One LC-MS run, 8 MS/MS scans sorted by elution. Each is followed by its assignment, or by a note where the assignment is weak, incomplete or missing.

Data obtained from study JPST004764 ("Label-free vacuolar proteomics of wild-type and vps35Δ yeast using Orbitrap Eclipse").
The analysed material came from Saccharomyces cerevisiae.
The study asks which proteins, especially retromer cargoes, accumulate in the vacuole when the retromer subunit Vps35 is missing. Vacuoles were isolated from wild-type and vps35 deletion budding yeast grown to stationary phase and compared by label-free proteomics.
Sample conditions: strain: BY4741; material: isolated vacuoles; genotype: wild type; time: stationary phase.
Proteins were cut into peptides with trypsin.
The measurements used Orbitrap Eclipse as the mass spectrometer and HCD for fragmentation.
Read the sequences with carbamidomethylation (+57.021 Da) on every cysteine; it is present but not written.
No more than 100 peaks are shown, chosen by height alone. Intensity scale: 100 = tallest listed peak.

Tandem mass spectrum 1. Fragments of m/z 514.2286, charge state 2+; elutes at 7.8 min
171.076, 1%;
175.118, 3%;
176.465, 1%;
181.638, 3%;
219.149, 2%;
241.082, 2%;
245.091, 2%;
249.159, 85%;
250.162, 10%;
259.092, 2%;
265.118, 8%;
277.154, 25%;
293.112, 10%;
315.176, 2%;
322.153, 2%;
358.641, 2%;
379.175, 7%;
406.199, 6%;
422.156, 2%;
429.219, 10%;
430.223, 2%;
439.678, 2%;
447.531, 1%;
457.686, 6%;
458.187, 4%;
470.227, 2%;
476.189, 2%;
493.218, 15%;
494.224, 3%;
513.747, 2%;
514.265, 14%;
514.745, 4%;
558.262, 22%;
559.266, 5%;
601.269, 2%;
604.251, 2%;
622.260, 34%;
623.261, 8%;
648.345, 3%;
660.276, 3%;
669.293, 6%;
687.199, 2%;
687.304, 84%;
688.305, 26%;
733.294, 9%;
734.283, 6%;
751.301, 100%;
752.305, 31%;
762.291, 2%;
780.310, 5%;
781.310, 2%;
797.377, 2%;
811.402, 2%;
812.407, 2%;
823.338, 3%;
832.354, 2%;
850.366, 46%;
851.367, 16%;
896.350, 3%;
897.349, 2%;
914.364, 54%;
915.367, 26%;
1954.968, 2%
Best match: IYEENGM(ox)R, probability 0.99
Precursor mass error: -1.4 ppm | Share of listed intensity explained: 89% | Species: Saccharomyces cerevisiae | Order not shown by the fragments: none
Ions assigned:
y1: 175.118
int EE-H2O: 241.082
a2: 249.159
a2 M+1: 250.162
int EE: 259.092
int YE-CO: 265.118
b2: 277.154
int YE: 293.112
y3-CH4SO: 315.176
y2: 322.153
y3: 379.175
b3: 406.199
int YEE: 422.156
y4-CH4SO: 429.219
y4-CH4SO M+1: 430.223
y7 2+: 457.686
y7 2+ M+1: 458.187
y4-NH3: 476.189
y4: 493.218
y4 M+1: 494.224
y5-CH4SO: 558.262
y5-CH4SO M+1: 559.266
y5-H2O: 604.251
y5: 622.260
y5 M+1: 623.261
y6-CH4SO: 687.304
y6-CH4SO M+1: 688.305
y6-H2O: 733.294
y6: 751.301
y6 M+1: 752.305
y7-CH4SO: 850.366
y7-CH4SO M+1: 851.367
y7-H2O: 896.350
y7-H2O M+1: 897.349
y7: 914.364
y7 M+1: 915.367

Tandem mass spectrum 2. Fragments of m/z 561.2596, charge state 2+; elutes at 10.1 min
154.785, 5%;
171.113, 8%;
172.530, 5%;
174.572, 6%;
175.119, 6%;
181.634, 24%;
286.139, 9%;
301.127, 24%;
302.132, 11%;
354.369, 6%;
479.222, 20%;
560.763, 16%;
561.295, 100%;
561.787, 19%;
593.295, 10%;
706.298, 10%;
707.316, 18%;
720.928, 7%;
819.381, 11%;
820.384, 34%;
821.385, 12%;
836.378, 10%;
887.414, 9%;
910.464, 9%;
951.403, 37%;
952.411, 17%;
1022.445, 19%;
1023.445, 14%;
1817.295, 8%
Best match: VADENGM(ox)ELK, probability 0.90
Precursor mass error: -2.1 ppm | Share of listed intensity explained: 27% | Species: Saccharomyces cerevisiae | Order not shown by the fragments: E4-N5, G6-K10
Ions assigned:
b2: 171.113
b3: 286.139
y5: 593.295
y7: 836.378
y8-CH4SO: 887.414
y8: 951.403
y8 M+1: 952.411
y9: 1022.445
y9 M+1: 1023.445

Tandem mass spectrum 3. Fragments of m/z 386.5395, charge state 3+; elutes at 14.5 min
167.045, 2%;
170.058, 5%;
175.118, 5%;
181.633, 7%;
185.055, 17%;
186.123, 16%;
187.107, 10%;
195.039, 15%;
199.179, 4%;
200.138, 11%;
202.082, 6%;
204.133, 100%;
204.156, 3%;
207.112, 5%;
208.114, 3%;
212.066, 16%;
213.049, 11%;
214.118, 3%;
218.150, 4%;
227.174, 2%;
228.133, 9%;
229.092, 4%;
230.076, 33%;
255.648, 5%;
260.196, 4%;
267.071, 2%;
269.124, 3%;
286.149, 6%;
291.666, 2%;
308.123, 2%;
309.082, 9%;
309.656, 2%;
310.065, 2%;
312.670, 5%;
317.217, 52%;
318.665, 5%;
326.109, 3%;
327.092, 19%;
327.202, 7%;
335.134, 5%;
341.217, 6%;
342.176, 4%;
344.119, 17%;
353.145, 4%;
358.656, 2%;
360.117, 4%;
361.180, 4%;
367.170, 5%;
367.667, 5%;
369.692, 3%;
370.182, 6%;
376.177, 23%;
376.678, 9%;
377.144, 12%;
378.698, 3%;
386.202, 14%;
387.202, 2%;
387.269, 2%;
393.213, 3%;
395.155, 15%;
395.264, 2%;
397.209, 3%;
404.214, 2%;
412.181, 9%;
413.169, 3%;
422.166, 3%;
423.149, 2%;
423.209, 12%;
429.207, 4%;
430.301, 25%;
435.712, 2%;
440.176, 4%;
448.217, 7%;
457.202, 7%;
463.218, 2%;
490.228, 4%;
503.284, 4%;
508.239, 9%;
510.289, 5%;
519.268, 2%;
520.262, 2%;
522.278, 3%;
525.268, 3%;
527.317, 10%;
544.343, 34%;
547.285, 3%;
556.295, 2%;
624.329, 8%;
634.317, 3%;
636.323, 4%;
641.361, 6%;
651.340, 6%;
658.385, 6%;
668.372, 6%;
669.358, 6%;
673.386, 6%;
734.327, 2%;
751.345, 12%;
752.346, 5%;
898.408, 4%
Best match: ERHVNDFLK, probability 0.95
Precursor mass error: -1.9 ppm | Share of listed intensity explained: 27% | Species: Saccharomyces cerevisiae | Order not shown by the fragments: E1-R2, L8-K9
Ions assigned:
y3 2+: 204.133
y2: 260.196
b2-NH3: 269.124
b2: 286.149
b5-H2O 2+: 309.656
b5 2+: 318.665
b6-H2O 2+: 367.170
b6-NH3 2+: 367.667
b6 2+: 376.177
b6 2+ M+1: 376.678
int NDF: 377.144
b3: 423.209
int NDFL: 490.228
b4: 522.278
b5: 636.323
b6-NH3: 734.327
b6: 751.345
b6 M+1: 752.346
b7: 898.408
Probable co-eluting peptide: DNNLLGK (2+, m/z 387.21): b2 230.076, y3 317.217, b3 344.119, y4 430.301, b4 457.202, y5 544.343, y6 658.385

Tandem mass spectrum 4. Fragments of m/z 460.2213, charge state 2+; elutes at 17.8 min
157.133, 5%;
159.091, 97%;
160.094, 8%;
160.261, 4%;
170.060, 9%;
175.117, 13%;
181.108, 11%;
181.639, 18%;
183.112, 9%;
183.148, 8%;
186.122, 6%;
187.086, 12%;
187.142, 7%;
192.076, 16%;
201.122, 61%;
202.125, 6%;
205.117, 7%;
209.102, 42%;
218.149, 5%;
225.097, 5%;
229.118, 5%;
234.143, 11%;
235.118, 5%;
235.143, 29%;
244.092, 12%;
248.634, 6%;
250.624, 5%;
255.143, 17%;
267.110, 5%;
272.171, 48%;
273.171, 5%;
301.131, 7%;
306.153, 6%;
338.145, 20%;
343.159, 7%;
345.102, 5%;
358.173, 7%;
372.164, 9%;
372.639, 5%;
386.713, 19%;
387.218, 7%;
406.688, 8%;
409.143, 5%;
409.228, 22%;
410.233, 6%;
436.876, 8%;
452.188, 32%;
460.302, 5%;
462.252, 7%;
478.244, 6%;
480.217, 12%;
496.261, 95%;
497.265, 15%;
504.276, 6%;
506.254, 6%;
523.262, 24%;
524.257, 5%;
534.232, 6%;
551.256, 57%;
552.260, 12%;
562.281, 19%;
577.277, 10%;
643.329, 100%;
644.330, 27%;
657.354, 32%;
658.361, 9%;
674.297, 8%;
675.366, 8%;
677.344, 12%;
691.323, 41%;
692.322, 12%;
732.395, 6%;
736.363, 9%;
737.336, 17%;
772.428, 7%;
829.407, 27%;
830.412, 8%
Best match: DLNDDLSK, probability 0.90
Precursor mass error: -1.5 ppm | Share of listed intensity explained: 13% | Species: Saccharomyces cerevisiae | Order not shown by the fragments: D1-L2, D5-L6, S7-K8
Ions assigned:
a2: 201.122
a2 M+1: 202.125
b2: 229.118
y2: 234.143
b3: 343.159
y4: 462.252
y5: 577.277
y6-NH3: 674.297
y6: 691.323
y6 M+1: 692.322

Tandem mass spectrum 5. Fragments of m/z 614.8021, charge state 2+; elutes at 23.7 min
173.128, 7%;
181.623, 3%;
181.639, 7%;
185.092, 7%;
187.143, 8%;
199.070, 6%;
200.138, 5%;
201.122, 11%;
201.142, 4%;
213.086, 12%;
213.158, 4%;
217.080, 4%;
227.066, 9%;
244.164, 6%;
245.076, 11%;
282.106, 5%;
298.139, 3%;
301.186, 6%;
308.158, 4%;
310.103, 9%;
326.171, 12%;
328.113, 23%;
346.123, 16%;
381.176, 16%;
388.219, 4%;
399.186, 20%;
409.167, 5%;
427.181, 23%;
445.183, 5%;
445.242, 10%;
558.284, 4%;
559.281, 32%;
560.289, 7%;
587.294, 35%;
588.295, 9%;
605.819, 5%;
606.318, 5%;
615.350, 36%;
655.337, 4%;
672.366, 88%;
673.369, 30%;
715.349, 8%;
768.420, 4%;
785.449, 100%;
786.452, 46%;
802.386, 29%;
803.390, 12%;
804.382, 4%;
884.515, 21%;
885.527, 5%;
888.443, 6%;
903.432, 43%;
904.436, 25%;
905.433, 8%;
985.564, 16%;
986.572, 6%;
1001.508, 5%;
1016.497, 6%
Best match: DPITSQPMSPR, probability 0.99
Precursor mass error: -1.7 ppm | Share of listed intensity explained: 24% | Species: Saccharomyces cerevisiae | Order not shown by the fragments: D1-P2, P7-R11
Ions assigned:
a2: 185.092
b2: 213.086
b3-H2O: 308.158
b3: 326.171
y5: 587.294
y5 M+1: 588.295
y6: 715.349
y7: 802.386
y7 M+1: 803.390
y8: 903.432
y8 M+1: 904.436
y8 M+2: 905.433

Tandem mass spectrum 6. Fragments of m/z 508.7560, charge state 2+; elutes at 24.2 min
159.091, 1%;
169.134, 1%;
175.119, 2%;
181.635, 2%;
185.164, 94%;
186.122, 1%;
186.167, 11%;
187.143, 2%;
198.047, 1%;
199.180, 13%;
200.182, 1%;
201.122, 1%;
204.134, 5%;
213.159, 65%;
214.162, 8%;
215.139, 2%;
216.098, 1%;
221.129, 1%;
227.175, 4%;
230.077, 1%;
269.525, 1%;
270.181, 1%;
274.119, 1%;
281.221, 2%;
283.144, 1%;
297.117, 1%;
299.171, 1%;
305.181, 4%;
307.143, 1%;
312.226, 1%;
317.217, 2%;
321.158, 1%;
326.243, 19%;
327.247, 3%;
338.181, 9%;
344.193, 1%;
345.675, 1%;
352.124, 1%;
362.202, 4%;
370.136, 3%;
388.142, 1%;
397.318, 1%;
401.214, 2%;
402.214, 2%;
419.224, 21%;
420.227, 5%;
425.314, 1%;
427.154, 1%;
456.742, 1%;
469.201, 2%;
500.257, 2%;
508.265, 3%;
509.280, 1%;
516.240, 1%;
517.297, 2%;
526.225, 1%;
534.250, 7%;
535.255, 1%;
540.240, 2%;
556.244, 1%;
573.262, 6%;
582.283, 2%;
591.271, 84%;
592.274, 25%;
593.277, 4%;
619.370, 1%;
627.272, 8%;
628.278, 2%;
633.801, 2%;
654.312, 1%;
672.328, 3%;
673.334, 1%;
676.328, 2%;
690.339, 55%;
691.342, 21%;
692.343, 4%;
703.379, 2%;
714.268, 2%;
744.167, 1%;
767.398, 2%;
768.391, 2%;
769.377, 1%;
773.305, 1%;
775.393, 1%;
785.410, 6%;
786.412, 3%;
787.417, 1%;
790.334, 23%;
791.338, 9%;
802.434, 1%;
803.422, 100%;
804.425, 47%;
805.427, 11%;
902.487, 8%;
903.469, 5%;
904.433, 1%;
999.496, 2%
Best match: LLYSSDYR, probability 0.90
Precursor mass error: -0.0 ppm | Share of listed intensity explained: 9% | Species: Saccharomyces cerevisiae | Order not shown by the fragments: S5-D6
Ions assigned:
y1: 175.119
a2: 199.180
a2 M+1: 200.182
b2: 227.175
y2-NH3: 321.158
y2: 338.181
y4: 540.240
y5: 627.272
y5 M+1: 628.278
y6-NH3: 773.305
y6: 790.334
y6 M+1: 791.338

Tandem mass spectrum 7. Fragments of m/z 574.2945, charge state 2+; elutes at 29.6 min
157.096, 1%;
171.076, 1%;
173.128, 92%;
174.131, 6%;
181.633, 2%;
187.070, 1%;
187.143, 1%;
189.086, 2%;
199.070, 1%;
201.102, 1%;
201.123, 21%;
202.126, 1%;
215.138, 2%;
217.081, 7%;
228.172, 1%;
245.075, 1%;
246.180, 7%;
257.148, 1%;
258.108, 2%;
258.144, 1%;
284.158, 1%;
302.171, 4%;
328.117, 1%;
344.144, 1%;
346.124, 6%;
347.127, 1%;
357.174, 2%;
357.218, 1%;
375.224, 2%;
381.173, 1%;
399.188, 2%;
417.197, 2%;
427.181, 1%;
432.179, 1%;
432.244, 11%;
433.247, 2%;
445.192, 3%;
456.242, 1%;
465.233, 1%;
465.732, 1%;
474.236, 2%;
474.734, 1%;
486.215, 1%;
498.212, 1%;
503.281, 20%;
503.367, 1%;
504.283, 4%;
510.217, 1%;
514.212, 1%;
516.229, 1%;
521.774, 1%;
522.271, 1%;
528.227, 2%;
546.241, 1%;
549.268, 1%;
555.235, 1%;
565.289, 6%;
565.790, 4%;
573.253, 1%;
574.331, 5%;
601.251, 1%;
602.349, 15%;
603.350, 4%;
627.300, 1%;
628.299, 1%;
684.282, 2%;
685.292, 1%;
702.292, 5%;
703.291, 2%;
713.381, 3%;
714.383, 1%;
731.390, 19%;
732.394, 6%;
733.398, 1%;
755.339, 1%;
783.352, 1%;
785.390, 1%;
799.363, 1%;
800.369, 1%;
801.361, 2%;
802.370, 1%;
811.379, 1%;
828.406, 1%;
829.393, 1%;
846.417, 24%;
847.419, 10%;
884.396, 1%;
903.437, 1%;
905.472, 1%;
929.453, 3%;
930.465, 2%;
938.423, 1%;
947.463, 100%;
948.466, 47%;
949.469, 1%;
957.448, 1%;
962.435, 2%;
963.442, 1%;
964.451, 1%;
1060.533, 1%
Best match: LSSEIENLDK, probability 0.75; else LSSEEINLDK, probability 0.15
The peaks leave doubt about the order of one residue pair.
Ions assigned (top candidate):
a2: 173.128
a2 M+1: 174.131
int SE-CO: 189.086
int SE-H2O: 199.070
b2: 201.123
b2 M+1: 202.126
int SE: 217.081
int IEN: 357.174
y3: 375.224
b4-H2O: 399.188
b4: 417.197
y8-H2O 2+: 465.233
y8-H2O 2+ M+1: 465.732
y8 2+: 474.236
y8 2+ M+1: 474.734
int EIEN: 486.215
precursor-H2O 2+: 565.289
precursor-H2O 2+ M+1: 565.790
y6-H2O: 713.381
y6-H2O M+1: 714.383
y6: 731.390
y6 M+1: 732.394
y6 M+2: 733.398
y8-H2O: 929.453
y8: 947.463
y8 M+1: 948.466
y8 M+2: 949.469

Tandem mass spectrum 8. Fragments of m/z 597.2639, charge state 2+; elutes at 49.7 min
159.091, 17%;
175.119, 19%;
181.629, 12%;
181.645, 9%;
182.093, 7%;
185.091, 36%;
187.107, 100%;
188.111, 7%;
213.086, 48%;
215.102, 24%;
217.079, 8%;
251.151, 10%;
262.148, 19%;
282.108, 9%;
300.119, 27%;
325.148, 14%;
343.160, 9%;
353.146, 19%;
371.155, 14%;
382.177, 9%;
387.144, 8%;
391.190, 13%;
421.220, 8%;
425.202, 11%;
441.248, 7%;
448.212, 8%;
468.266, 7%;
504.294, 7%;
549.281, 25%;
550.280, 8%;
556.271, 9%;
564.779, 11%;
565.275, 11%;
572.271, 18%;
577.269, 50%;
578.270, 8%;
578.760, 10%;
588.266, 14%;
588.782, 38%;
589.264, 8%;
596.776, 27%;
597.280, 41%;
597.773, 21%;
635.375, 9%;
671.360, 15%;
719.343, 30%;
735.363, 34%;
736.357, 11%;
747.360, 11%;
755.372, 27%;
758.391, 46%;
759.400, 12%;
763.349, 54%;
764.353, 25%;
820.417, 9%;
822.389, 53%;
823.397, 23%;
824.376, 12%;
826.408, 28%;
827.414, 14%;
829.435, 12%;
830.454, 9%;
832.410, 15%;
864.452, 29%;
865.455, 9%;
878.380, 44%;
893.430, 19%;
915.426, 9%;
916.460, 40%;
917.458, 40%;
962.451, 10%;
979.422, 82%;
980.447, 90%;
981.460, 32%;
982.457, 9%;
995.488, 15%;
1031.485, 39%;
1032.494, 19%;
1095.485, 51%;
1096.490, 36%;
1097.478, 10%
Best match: DVTDWWESR, probability 0.99
Precursor mass error: -1.4 ppm | Share of listed intensity explained: 26% | Species: Saccharomyces cerevisiae | Order not shown by the fragments: D1-V2
Ions assigned:
Imm-W: 159.091
y1: 175.119
a2: 187.107
a2 M+1: 188.111
b2: 215.102
y2: 262.148
y5 2+: 382.177
y3: 391.190
y4: 577.269
y4 M+1: 578.270
y5: 763.349
y5 M+1: 764.353
y6: 878.380
y7: 979.422